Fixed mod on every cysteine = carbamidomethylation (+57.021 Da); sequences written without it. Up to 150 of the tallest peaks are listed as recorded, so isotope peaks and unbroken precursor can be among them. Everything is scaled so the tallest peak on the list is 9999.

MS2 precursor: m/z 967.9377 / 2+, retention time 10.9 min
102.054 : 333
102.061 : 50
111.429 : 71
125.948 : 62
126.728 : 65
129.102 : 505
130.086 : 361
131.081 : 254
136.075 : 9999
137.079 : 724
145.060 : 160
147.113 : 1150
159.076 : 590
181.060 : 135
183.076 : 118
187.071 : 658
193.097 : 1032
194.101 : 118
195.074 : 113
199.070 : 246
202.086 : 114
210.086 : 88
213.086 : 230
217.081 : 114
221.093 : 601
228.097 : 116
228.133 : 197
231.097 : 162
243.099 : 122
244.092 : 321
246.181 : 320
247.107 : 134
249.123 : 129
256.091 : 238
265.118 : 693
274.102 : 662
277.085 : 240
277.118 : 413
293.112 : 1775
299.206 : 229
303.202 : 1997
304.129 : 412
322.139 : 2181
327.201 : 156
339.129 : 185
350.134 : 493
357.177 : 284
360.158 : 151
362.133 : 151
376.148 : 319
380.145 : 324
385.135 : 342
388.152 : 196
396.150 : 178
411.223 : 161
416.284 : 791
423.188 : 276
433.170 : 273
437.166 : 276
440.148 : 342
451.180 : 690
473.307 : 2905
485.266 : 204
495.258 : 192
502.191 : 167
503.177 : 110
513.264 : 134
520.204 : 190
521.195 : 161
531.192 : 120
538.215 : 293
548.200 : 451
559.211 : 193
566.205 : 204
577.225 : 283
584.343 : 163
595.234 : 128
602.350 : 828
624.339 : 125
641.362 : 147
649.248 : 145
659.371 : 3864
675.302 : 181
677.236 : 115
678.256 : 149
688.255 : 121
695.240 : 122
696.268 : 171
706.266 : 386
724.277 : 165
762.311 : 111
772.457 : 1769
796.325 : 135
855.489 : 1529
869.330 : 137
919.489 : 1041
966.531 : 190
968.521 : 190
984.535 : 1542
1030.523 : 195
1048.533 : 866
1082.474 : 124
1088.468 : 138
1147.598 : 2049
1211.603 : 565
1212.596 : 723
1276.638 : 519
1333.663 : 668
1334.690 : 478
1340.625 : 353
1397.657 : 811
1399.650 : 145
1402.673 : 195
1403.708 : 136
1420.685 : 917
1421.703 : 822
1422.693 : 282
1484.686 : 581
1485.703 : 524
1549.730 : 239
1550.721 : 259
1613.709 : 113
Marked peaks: 147.113 y1, 246.181 y2, 303.202 y3, 416.284 y4, 473.307 y5, 602.350 y6, 659.371 y7, 772.457 y8, 919.489 y9, 1048.533 y10, 1211.603 y11, 1340.625 y12, 1397.657 y13, 1484.686 y14, 159.076 b2, 322.139 b3, 451.180 b4, 538.215 b5, 595.234 b6, 724.277 b7, 129.102 y1-H2O, 130.086 y1-NH3, 584.343 y6-H2O, 641.362 y7-H2O, 855.489 y9-CH4SO, 984.535 y10-CH4SO, 1030.523 y10-H2O, 1147.598 y11-CH4SO, 1276.638 y12-CH4SO, 1333.663 y13-CH4SO, 1420.685 y14-CH4SO, 1549.730 y15-CH4SO, 304.129 b3-H2O, 433.170 b4-H2O, 520.204 b5-H2O, 577.225 b6-H2O, 706.266 b7-H2O, 869.330 b8-H2O, 131.081 a2, 423.188 a4, 145.060 internal SG, 187.071 internal GE, 193.097 internal GY-CO, 199.070 internal ES-H2O, 217.081 internal ES, 221.093 internal GY, 228.133 internal GLG, 244.092 internal GEG, 256.091 internal ESG-H2O, 265.118 internal YE-CO, 274.102 internal ESG, 277.085 internal EM[Oxidation], 293.112 internal YE, 327.201 internal GLGV, 350.134 internal GYE, 357.177 internal LGEG, 362.133 internal YES-H2O, 380.145 internal YES, 437.166 internal GYES, 440.148 internal YEM[Oxidation], 102.054 imm. E, 136.075 imm. Y, 137.079 imm. Y isotope, 194.101 internal GY-CO isotope, 1212.596 y11 isotope, 1550.721 y15-CH4SO isotope
Call: TGYESGEYEM[Oxidation]LGEGLGVK - 0.99
Modified residues: oxidation on M10
Elemental formula: C83H127N19O32S
Explained intensity: 84%
Bonds covered: 16 of 17
Neutral mass: 1933.861 Da
Order not shown by the fragments: T1-G2

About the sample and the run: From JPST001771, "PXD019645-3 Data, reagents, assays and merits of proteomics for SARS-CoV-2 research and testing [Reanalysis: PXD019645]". Conditions of this sample: material: cells. The digestion used trypsin. For these measurements the instrument was Orbitrap Fusion Lumos.